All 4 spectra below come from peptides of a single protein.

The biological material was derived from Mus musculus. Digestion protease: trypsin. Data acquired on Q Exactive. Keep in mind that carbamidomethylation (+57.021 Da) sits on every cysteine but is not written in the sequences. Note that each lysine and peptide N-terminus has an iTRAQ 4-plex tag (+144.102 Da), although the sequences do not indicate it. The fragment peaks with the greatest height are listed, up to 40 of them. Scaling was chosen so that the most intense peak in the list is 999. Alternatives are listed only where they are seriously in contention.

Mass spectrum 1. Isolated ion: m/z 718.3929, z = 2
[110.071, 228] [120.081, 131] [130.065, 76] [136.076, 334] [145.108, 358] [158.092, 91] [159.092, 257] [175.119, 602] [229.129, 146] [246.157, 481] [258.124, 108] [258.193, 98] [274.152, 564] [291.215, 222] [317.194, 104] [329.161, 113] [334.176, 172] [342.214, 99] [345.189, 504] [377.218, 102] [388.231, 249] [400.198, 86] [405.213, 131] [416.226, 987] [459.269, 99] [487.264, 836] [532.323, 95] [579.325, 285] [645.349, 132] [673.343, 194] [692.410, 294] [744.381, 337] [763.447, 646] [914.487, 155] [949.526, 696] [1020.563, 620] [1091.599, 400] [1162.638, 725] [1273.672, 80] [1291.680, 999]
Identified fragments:
136.076 → Y immonium
145.108 → whole tag
158.092 → y(1)-NH3
159.092 → W immonium
175.119 → y(1)
229.129 → y(2)-NH3
246.157 → y(2)
258.124 → internal-AW
274.152 → b(1)
317.194 → a(2)
329.161 → internal-AAW
334.176 → internal-LGY
342.214 → y(3)-NH3
345.189 → b(2)
388.231 → a(3)
400.198 → internal-AAAW
405.213 → internal-ALGY
416.226 → b(3)
459.269 → a(4)
487.264 → b(4)
579.325 → y(5)
645.349 → a(5)
673.343 → b(5)
692.410 → y(6)
744.381 → b(6)
763.447 → y(7)
914.487 → b(8)
949.526 → y(8)
1020.563 → y(9)
1091.599 → y(10)
1162.638 → y(11)
Matches:
  EAAAWALGYIAR, probability 99%

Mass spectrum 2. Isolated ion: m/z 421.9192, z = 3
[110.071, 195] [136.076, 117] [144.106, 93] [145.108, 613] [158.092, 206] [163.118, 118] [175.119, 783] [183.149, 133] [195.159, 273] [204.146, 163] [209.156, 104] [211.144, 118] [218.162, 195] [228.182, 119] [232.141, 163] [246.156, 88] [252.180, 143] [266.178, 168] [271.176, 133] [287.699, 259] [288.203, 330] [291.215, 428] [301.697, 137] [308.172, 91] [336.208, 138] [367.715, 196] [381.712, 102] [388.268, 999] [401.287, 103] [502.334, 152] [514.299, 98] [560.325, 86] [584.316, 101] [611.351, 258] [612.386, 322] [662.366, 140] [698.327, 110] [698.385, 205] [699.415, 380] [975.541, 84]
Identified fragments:
145.108 → whole tag
158.092 → y(1)-NH3
175.119 → y(1)
209.156 → b(1)²⁺
266.178 → b(2)²⁺
271.176 → y(2)-NH3
288.203 → y(2)
301.697 → b(3)²⁺
381.712 → b(4)²⁺
401.287 → y(3)
502.334 → y(4)
662.366 → y(5)
Matches:
  KNACTLIR, probability 99%

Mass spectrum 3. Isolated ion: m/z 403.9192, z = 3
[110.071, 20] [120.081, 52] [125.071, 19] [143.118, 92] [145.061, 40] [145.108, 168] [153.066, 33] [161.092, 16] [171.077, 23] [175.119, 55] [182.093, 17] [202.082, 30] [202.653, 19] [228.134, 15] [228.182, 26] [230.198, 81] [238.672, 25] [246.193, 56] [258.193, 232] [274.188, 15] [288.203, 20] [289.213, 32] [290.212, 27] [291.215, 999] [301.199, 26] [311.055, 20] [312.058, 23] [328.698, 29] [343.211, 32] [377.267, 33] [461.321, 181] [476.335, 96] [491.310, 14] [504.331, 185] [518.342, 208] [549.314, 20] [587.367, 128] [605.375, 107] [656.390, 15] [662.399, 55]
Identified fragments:
120.081 → F immonium
145.061 → internal-SG
145.108 → whole tag
202.082 → internal-SGG
202.653 → y(2)²⁺
228.134 → internal-GGL
230.198 → a(1)
258.193 → b(1)
274.188 → y(1)-NH3
291.215 → y(1)
377.267 → a(2)
461.321 → y(3)
476.335 → a(3)
504.331 → b(3)
518.342 → y(4)
587.367 → b(4)-H2O
605.375 → b(4)
Matches:
  LFVTSGGLK, probability 99%

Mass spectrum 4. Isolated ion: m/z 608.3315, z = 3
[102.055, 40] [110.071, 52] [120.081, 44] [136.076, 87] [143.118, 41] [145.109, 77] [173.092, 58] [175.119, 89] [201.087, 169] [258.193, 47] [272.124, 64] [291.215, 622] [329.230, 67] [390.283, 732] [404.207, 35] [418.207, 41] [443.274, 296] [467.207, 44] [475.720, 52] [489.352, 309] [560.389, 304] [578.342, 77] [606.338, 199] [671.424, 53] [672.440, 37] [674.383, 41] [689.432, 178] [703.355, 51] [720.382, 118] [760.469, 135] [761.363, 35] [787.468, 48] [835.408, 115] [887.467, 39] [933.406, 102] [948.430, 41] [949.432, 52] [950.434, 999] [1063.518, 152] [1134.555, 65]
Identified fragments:
102.055 → E immonium
136.076 → Y immonium
145.109 → whole tag
173.092 → internal-AE-CO
201.087 → internal-AE
258.193 → b(1)
272.124 → internal-AEA
291.215 → y(1)
329.230 → b(2)
390.283 → y(2)
443.274 → b(3)
489.352 → y(3)
560.389 → y(4)
578.342 → a(4)
606.338 → b(4)
671.424 → y(5)-H2O
689.432 → y(5)
703.355 → b(5)-NH3
720.382 → b(5)
760.469 → y(6)
835.408 → b(6)
933.406 → b(7)-NH3
950.434 → b(7)
1063.518 → b(8)
1134.555 → b(9)
Matches:
  LANYNDDLAEAVVK, probability 99%

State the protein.
Sperm-associated antigen 6 (Spag6, Q9JLI7).

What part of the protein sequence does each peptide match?
LANYNDDLAEAVVK (68-81), EAAAWALGYIAR (143-154), KNACTLIR (269-276), LFVTSGGLK (449-457).

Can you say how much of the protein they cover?
Out of 507 residues, 43; that is 8%.